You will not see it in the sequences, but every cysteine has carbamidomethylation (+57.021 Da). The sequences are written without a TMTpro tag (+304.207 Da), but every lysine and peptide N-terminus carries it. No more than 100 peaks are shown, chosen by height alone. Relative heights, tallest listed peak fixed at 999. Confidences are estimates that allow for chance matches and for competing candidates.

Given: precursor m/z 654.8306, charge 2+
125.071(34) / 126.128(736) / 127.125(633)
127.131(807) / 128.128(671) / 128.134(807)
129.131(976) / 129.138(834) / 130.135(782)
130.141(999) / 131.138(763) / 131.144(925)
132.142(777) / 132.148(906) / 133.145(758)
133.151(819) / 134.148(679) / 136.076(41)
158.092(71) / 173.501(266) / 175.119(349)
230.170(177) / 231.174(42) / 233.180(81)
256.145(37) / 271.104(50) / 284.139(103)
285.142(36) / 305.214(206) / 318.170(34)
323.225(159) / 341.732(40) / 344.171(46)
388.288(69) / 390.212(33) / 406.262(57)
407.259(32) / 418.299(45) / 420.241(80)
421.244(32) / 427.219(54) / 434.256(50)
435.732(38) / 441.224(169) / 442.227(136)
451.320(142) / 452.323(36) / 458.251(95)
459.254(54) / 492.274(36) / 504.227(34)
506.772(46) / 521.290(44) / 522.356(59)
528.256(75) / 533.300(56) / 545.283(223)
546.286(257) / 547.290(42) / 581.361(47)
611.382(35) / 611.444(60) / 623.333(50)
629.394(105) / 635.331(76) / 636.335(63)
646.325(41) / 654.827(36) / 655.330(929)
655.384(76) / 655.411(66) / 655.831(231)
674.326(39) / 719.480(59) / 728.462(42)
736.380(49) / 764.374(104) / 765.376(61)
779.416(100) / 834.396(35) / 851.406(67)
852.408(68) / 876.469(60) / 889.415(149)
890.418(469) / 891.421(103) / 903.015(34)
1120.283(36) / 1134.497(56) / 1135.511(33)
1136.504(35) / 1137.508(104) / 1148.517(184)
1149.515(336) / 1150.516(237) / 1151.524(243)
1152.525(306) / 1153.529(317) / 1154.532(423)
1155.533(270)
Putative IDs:
1. DTNESPWR [firm, 99%]
Modified residues: only the fixed ones
Chemical formula: C50[13C]7H86N14[15N]2O19
Theoretical neutral mass: 1307.6431 Da
Mass error: +2.7 ppm
Matched intensity: 67%
Neutral mass: 1307.647 Da
Annotation: 130.14 = reporter, 129.13 = reporter, 131.14 = reporter, 132.15 = reporter, 129.14 = reporter, 133.15 = reporter, 127.13 = reporter, 128.13 = reporter, 130.14 = reporter, 132.14 = reporter, 131.14 = reporter, 133.15 = reporter, 126.13 = reporter, 134.15 = reporter, 128.13 = reporter, 127.13 = reporter, 175.12 = y(1), 545.28 = y(4), 305.21 = tag ion, 441.22 = y(3)-NH3, 889.42 = y(7), 764.37 = b(4), 458.25 = y(3), 420.24 = b(1), 635.33 = b(3), 528.26 = y(4)-NH3, 158.09 = y(1)-NH3, 852.41 = b(5) 13C, 851.41 = b(5), 636.34 = b(3) 13C, 765.38 = b(4) 13C, 459.25 = y(3) 13C, 736.38 = a(4), 344.17 = y(2)-NH3, 521.29 = b(2), 674.33 = y(5), 654.83 = precursor 2+, 421.24 = b(1) 13C

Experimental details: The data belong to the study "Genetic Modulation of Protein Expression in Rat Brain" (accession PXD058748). Sample: Rattus norvegicus. Enzyme: trypsin. Fragmentation was carried out by HCD, with Orbitrap Fusion as the instrument.